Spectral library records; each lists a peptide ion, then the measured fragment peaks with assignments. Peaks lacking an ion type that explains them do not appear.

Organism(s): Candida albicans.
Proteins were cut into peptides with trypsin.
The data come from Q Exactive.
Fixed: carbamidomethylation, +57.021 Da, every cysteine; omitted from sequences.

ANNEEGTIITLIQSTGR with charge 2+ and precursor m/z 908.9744
pk 988.5794 999 y9
pk 1259.7289 766 y12
pk 1388.7802 599 y13
pk 875.4937 559 y8
pk 1101.6639 521 y10
pk 661.3635 313 y6
pk 548.2794 232 y5
pk 774.4451 209 y7
pk 420.2208 120 y4
pk 1202.7091 113 y11
pk 429.1737 68 b4
pk 1517.8217 67 y14
pk 1241.7289 57 y12-H2O
pk 175.1192 56 y1
pk 699.2668 51 b7-NH3
pk 244.0934 47 internal NE
pk 300.1296 43 b3
pk 216.0977 41 internal QS
pk 373.1370 40 internal NEE
pk 215.1409 39 internal TI
pk 226.0824 38 internal NE-H2O
pk 283.1049 37 b3-NH3
pk 531.2543 34 y5-NH3
pk 333.1891 34 y3
pk 355.1251 30 internal NEE-H2O
pk 412.1470 27 b4-NH3
Certainty: 0.99

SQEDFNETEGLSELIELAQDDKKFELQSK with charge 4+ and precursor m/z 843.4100
pk 2121.1060 999 y18
pk 1791.9364 795 y15
pk 1678.8665 781 y14
pk 2291.2078 762 y20
pk 1436.7366 566 y12
pk 1905.0321 563 y16
pk 1549.8292 416 y13
pk 2420.2773 386 y21
pk 2034.0754 247 y17
pk 1660.8511 210 y14-H2O
pk 1365.6941 153 y11
pk 751.3994 124 y6
pk 879.4910 116 y7
pk 1137.4283 105 b10
pk 850.3159 102 b7
pk 475.2884 99 y4
pk 2632.3308 96 y23-H2O
pk 2234.2070 90 y19
pk 1120.4150 89 b10-NH3
pk 1017.5550 84 y17²⁺
pk 1007.5823 83 y8
pk 2764.3755 78 y24
pk 2103.0916 77 y18-H2O
pk 330.1660 75 internal LSE
pk 460.1666 74 b4
pk 1348.6777 73 y11-NH3
pk 345.1407 73 b3
pk 1888.0126 73 y16-NH3
pk 1237.6494 73 y10
pk 607.2359 70 b5
pk 243.1339 64 internal EL
pk 1122.6338 62 y9
pk 604.3326 61 y5
pk 1261.1708 54 y22²⁺
pk 356.2188 53 internal ELI
pk 244.0927 51 internal NE
pk 362.2032 50 y3
pk 721.2819 50 b6
pk 234.1453 49 y2
pk 506.1915 45 internal EDFN
pk 833.3002 42 b7-NH3
pk 443.1493 40 b4-NH3
pk 1210.6426 39 y21²⁺
pk 327.1301 37 b3-H2O
pk 262.1188 35 internal FN
pk 1233.4835 34 b11-NH3
pk 933.3524 33 b8-H2O
pk 345.1781 31 y3-NH3
pk 245.0773 31 internal ED
pk 683.3536 31 y11²⁺
pk 1052.0625 30 y18-H2O²⁺
pk 443.2512 29 internal LSEL
Certainty: 0.99